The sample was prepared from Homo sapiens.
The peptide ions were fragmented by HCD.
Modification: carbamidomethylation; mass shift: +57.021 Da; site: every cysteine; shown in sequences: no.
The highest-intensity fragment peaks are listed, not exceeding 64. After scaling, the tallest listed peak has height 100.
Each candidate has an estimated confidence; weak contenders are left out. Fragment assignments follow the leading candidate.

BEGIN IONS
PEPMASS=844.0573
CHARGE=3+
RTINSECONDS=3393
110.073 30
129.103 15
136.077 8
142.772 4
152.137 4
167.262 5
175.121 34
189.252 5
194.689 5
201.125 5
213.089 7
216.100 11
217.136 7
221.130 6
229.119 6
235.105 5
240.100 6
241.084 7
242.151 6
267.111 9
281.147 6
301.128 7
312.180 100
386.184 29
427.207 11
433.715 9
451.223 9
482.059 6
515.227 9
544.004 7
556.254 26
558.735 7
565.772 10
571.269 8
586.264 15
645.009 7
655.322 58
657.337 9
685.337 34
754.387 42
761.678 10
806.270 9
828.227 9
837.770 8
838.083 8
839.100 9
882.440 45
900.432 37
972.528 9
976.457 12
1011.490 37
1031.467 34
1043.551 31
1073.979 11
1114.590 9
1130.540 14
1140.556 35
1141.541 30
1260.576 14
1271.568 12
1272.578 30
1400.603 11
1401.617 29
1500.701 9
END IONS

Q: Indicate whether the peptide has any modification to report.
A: None to report.

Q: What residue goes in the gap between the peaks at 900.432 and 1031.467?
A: Delta = 131.035; match: methionine (M) (residue mass 131.040).

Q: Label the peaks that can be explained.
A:
175.121 → y1 +R
312.180 → y2 +H
427.207 → y3 +D
556.254 → y4 +E
655.322 → y5 +V
754.387 → y6 +V
882.440 → y7 +Q
1011.490 → y8 +E
1140.556 → y9 +E
1271.568 → y10 +M
1400.603 → y11 +E
386.184 → b3 +TFH
515.227 → b4 +E
586.264 → b5 +A
685.337 → b6 +V
900.432 → b8 +SQ
1031.467 → b9 +M
1130.540 → b10 +V
565.772 → b10^2
221.130 → a2
657.337 → a6
201.125 → internal VE-28
216.100 → internal SQ
229.119 → internal VE
267.111 → internal HE
110.073 → H immonium

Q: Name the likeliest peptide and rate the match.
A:
* TFHEAVSQMVEMEEQVVEDHR 99%

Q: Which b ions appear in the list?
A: b3, b4, b5, b6, b8, b9 and b10.

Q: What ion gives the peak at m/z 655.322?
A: The ion at m/z 655.322 is y5, corresponding to the last 5 residues (VEDHR), charge 1+.

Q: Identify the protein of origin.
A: Kinesin-like protein KIF2A (KIF2A, O00139), residues 609 to 629.